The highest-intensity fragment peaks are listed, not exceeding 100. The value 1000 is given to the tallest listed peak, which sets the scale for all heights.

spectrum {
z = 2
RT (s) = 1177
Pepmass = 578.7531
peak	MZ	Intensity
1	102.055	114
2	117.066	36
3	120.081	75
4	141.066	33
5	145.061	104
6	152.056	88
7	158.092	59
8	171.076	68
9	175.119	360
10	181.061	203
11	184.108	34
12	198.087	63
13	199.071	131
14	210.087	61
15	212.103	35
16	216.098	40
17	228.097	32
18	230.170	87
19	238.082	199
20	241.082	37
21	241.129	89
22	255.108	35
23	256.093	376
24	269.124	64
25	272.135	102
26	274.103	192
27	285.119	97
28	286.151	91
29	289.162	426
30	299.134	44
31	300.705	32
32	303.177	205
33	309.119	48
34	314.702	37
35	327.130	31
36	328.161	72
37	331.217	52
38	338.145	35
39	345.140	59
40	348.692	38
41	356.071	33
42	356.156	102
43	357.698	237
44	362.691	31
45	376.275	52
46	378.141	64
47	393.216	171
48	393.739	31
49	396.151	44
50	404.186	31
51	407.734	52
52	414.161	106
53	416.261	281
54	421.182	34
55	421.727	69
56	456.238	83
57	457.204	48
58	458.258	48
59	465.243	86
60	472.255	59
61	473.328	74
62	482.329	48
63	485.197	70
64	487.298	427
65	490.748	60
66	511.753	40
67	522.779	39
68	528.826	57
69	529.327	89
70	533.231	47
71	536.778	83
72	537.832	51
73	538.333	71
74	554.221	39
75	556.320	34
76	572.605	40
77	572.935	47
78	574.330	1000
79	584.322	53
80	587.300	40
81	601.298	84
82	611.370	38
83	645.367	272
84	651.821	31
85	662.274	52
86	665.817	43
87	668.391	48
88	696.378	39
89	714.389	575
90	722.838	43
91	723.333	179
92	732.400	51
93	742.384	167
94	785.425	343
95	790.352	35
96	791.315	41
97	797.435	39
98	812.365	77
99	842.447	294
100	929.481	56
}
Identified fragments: 102.055 = a1+, 117.066 = int(SG-CO), 145.061 = int(SG), 158.092 = y1-NH3+, 175.119 = y1+, 198.087 = int(SGA-H2O), 199.071 = b2-H2O+, 216.098 = int(SGA), 256.093 = b3-H2O+, 274.103 = b3+, 286.151 = y2-NH3+, 303.177 = y2+, 327.130 = b4-H2O+, 345.140 = b4+, 357.698 = y7-H3PO4++, 393.216 = y8-H3PO4++, 414.161 = b5-H3PO4+, 416.261 = y3+, 421.727 = y9-H3PO4++, 465.243 = y10-H3PO4++, 485.197 = b6-H3PO4+, 487.298 = y4+, 556.320 = y5-H2O+, 574.330 = y5+, 645.367 = y6+, 714.389 = y7-H3PO4+, 785.425 = y8-H3PO4+, 812.365 = y7+, 842.447 = y9-H3PO4+, 929.481 = y10-H3PO4+
Candidates, best first:
#1 [Acetyl]-SSGAS[Phospho]ASALQR [0.99]
Mods: acetylation on the N-terminus and phosphorylation on S5 | Theoretical neutral mass: 1155.4921 Da | Matched intensity: 56% | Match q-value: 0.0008 | Species: Homo sapiens

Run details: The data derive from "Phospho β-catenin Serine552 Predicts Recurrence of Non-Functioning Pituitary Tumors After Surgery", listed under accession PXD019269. Taxonomy: Homo sapiens. The sample: material: pituitary tumour tissue; clinical group: non-functioning pituitary tumour; extract: TiO2 phosphopeptide enrichment; tmt channels: non-invasive/non-recurrent (126), invasive (127, 129), recurrent (130); fraction: bRPLC fraction 2. Proteins were digested with trypsin. These are HCD spectra acquired on LTQ Orbitrap.